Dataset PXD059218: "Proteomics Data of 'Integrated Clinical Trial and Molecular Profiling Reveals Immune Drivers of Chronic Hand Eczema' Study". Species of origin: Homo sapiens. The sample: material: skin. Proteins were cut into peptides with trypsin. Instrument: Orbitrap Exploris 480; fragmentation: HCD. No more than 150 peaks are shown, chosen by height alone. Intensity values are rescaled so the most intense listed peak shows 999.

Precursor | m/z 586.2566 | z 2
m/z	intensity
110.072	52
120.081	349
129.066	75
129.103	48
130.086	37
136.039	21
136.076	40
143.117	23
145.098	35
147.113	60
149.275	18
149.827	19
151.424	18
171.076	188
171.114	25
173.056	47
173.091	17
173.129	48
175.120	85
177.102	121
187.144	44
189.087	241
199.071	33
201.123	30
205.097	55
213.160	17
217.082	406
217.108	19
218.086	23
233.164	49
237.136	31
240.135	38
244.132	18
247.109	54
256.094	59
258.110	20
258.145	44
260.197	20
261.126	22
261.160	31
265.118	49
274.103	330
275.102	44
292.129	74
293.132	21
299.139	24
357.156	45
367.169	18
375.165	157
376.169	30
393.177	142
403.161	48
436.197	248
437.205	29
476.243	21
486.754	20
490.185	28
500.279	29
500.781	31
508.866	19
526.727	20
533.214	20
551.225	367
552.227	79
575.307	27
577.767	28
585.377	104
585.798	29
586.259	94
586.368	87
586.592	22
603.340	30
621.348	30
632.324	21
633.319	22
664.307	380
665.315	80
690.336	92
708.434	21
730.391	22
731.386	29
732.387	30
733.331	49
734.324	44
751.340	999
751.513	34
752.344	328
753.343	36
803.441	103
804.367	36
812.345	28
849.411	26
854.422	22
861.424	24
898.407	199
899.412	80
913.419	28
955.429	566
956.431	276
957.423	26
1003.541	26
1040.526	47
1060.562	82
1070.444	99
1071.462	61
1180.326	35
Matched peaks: y1 = 175.120 | y3 = 436.197 | y4 = 551.225 | y5 = 664.307 | y6 = 751.340 | y7 = 898.407 | y8 = 955.429 | b2 = 217.082 | b3 = 274.103 | y4-H2O = 533.214 | y6-H2O = 733.331 | y6-H2O++ = 367.169 | y9-H2O++ = 526.727 | b2-H2O = 199.071 | b3-H2O = 256.094 | b4-H2O = 403.161 | a2 = 189.087 | precursor++ = 586.259 | internal DG = 173.056 | internal SL-CO = 173.129 | internal GF-CO = 177.102 | internal SL = 201.123 | internal GF = 205.097 | internal GFS = 292.129 | imm F = 120.081 | b2 isotope = 218.086 | internal GFS isotope = 293.132 | y3 isotope = 437.205 | y4 isotope = 552.227 | y5 isotope = 665.315 | y6 isotope = 752.344 | y6 2nd isotope = 753.343 | y7 isotope = 899.412 | y8 isotope = 956.431
Sequence: TDGFSLDTC[+57.0215]R
ID confidence: very high, 99%
Monoisotopic mass: 1170.4975 Da; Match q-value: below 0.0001; Protein: Calpain small subunit 2 (CAPNS2, Q96L46); Protein's organism: Homo sapiens; Residues whose order the peaks leave open: T1-D2, T8-C9